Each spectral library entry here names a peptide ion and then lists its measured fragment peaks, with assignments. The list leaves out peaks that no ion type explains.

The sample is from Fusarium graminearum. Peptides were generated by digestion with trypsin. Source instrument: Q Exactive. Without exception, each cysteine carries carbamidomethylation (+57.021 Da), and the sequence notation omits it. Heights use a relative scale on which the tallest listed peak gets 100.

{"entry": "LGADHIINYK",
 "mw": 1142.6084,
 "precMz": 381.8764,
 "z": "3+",
 "peaks": {"86.097": [100, "imm L/I"], "136.076": [26, "imm Y"], "129.103": [20, "y1-H2O"], "84.082": [19, "imm K-NH3"], "147.113": [17, "y1"], "110.072": [17, "imm H"], "515.771": [15, "y9 2+"], "494.237": [15, "b5"], "394.227": [13, "y6 2+"], "130.087": [13, "y1-NH3"], "310.177": [12, "y2"], "537.304": [11, "y4"], "466.242": [10, "a5"], "650.390": [9, "y5"], "424.220": [9, "y3"], "253.094": [7, "int(DH)"], "607.321": [7, "b6"], "101.072": [6, "int(GA-CO)"], "129.066": [6, "int(GA)"], "451.741": [4, "y7 2+"], "223.156": [4, "int(HI-CO)"], "324.131": [3, "int(ADH)"], "228.135": [3, "int(IN)"], "251.150": [3, "int(HI)"], "366.178": [3, "int(DHI)"], "407.194": [3, "y3-NH3"], "341.219": [3, "int(IIN)"], "225.099": [3, "int(DH-CO)"], "171.113": [3, "b2"], "787.448": [2, "y6"], "143.118": [2, "a2"], "506.765": [2, "y9-H2O 2+"], "87.056": [2, "imm N"], "292.167": [2, "y2-H2O"], "487.261": [2, "y8 2+"], "476.225": [2, "b5-H2O"], "902.470": [2, "y7"], "442.735": [1, "y7-H2O 2+"], "579.327": [1, "a6"], "479.264": [1, "int(DHII)"], "437.216": [1, "int(ADHI)"], "507.260": [1, "y9-NH3 2+"], "101.108": [1, "imm K"]}}
Certainty: confident

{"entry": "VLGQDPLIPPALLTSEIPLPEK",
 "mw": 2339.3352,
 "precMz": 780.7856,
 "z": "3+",
 "peaks": {"373.209": [100, "y3"], "836.490": [68, "b8"], "583.347": [66, "y5"], "752.937": [37, "y14 2+"], "1013.553": [34, "y9"], "379.235": [27, "int(IPPA)"], "266.151": [26, "int(PPA)"], "912.507": [23, "y8"], "723.407": [22, "b7"], "211.145": [18, "int(PL)"], "492.320": [15, "int(PPALL)"], "513.269": [15, "b5"], "1101.635": [15, "b11"], "696.432": [13, "y6"], "324.228": [13, "int(PLI)"], "227.103": [13, "int(PE)"], "825.472": [12, "y7"], "744.432": [10, "y14-H2O 2+ iso1"], "414.198": [10, "int(LGQD)"], "1214.721": [10, "b12"], "185.165": [10, "a2"], "183.150": [9, "int(PL-CO)"], "213.160": [9, "b2"], "1126.637": [9, "y10"], "593.371": [9, "int(PPALLT)"], "743.931": [8, "y14-H2O 2+"], "301.116": [8, "int(GQD)"], "326.171": [7, "int(DPL)"], "439.256": [7, "int(DPLI)"], "276.156": [6, "y2"], "808.498": [6, "a8"], "355.198": [6, "y3-H2O"], "1407.815": [6, "y13"], "282.181": [6, "int(PAL)"], "819.467": [5, "b8-NH3"], "1504.858": [5, "y14"], "431.215": [5, "int(LTSE)"], "318.130": [4, "int(TSE)"], "199.108": [4, "int(PE-CO)"], "1239.727": [4, "y11"], "195.113": [4, "int(PP)"], "610.322": [4, "b6"], "169.097": [4, "int(PA)"], "437.240": [4, "int(PLPE)"], "486.293": [4, "y4"]}}
Certainty: confident

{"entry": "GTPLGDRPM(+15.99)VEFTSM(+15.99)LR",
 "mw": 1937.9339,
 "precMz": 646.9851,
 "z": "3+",
 "peaks": {"753.874": [100, "y13-CH4SO 2+"], "785.873": [87, "y13 2+"], "810.417": [67, "y14-CH4SO 2+"], "842.416": [58, "y14 2+"], "858.942": [36, "y15-CH4SO 2+"], "594.297": [23, "y15 3+"], "890.941": [21, "y15 2+"], "175.120": [12, "y1"], "770.392": [10, "y6"], "623.316": [10, "y5"], "667.849": [9, "y11-CH4SO 2+"], "238.119": [8, "b3-H2O"], "159.077": [7, "b2"], "522.272": [6, "y4"], "559.319": [5, "y5-CH4SO"], "835.429": [5, "y7-CH4SO"], "776.868": [5, "y13-H2O 2+"], "1178.590": [5, "y10-CH4SO"], "699.853": [4, "y11 2+"], "640.985": [4, "precursor-H2O 3+"], "833.904": [3, "y14-NH3 2+"], "288.204": [3, "y2"]}}
Certainty: confident

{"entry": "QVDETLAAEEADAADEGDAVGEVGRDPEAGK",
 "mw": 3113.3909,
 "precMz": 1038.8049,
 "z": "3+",
 "peaks": {"501.268": [100, "y5"], "1114.554": [57, "y11"], "1215.047": [52, "y25 2+"], "1179.524": [48, "y24 2+"], "556.226": [34, "b5-NH3"], "1284.655": [32, "y13"], "1144.503": [32, "y23 2+ iso1"], "829.418": [27, "y8"], "328.114": [26, "int(DET-H2O)"], "275.172": [26, "y3"], "921.930": [25, "y19 2+"], "1456.698": [24, "y15"], "245.077": [24, "int(DE)"], "928.487": [23, "y9"], "1079.485": [23, "y22 2+"], "1700.781": [22, "y17"], "1032.805": [22, "precursor-H2O 3+"], "1585.754": [21, "y16"], "1271.590": [21, "y26 2+"], "1144.007": [20, "y23 2+"], "346.125": [19, "int(DET)"], "1213.626": [17, "y12"], "979.448": [17, "y20 2+"], "1771.819": [16, "y18"], "1014.960": [16, "y21 2+"], "326.135": [15, "b3-NH3"], "555.243": [15, "b5-H2O"], "228.135": [15, "b2"], "740.358": [14, "b7-NH3"], "1322.116": [14, "y27 2+"], "1444.140": [14, "y29 2+"], "793.381": [14, "y16 2+"], "739.370": [14, "b7-H2O"], "668.325": [13, "b6-H2O"], "669.312": [12, "b6-NH3"], "1299.071": [11, "b26-NH3 2+"], "454.192": [11, "b4-H2O"], "325.152": [11, "b3-H2O"], "810.399": [10, "b8-H2O"], "573.257": [9, "b5"], "472.203": [9, "b4"], "1057.540": [9, "y10"], "455.181": [9, "b4-NH3"], "343.163": [9, "b3"], "642.826": [9, "y13 2+"], "886.407": [8, "y18 2+"], "1957.874": [7, "y20"], "1134.995": [7, "y23-H2O 2+"], "939.442": [7, "b9-H2O"], "757.375": [7, "b7"]}}
Certainty: confident

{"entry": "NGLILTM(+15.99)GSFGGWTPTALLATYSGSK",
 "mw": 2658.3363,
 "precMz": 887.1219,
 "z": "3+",
 "peaks": {"1208.656": [100, "y12"], "713.349": [64, "y7"], "285.156": [63, "b3"], "826.434": [38, "y8"], "642.310": [35, "y6"], "939.511": [25, "y9"], "398.240": [24, "b4"], "1010.559": [24, "y10"], "378.200": [21, "y4"], "541.264": [19, "y5"], "252.135": [18, "int(PTA-H2O)"], "604.831": [16, "y12 2+"], "1111.607": [16, "y11"], "270.145": [16, "int(PTA)"], "383.229": [15, "int(PTAL)"], "1190.644": [13, "y12-H2O"], "199.108": [11, "int(TP)"], "1309.698": [11, "y13"], "511.324": [10, "b5"], "496.314": [8, "int(PTALL)"], "291.168": [7, "y3"], "695.335": [7, "y7-H2O"], "257.162": [6, "a3"], "1164.567": [6, "b12"], "268.131": [4, "b3-NH3"], "234.147": [4, "y2"]}}
Certainty: confident

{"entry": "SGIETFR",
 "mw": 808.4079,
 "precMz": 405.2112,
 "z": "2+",
 "peaks": {"86.097": [100, "imm L/I"], "552.279": [30, "y4"], "423.236": [19, "y3"], "60.045": [13, "a1"], "175.119": [11, "y1"], "143.118": [11, "int(GI-CO)"], "145.061": [8, "b2"], "534.268": [7, "y4-H2O"], "117.066": [7, "a2"], "120.081": [5, "imm F"], "305.161": [4, "y2-NH3"], "665.362": [3, "y5"], "215.140": [3, "int(IE-CO)"], "322.188": [3, "y2"], "158.093": [3, "y1-NH3"], "258.146": [3, "b3"], "171.113": [2, "int(GI)"], "243.135": [2, "int(IE)"], "722.385": [2, "y6"], "74.061": [2, "imm T"], "221.129": [2, "int(TF-CO)"], "102.056": [1, "imm E"], "240.134": [1, "b3-H2O"], "249.124": [1, "int(TF)"]}}
Certainty: confident